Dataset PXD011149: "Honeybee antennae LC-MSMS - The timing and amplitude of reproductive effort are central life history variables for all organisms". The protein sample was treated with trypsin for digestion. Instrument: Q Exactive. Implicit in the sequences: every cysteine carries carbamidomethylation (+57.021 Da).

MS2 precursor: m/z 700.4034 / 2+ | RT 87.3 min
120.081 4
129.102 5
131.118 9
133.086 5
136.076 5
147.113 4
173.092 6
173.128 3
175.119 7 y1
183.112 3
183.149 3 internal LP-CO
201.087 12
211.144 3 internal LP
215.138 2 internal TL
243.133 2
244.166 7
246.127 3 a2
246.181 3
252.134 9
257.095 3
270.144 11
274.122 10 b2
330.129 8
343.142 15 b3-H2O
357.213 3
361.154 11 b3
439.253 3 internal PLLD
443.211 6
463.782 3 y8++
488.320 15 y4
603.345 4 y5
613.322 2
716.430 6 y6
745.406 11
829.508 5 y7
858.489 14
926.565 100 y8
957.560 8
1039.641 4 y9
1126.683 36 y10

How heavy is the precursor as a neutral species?
First m/z − 1.00728, then × 2: 1398.792 Da.

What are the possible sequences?
LCSLPLLDTLVR (0.99)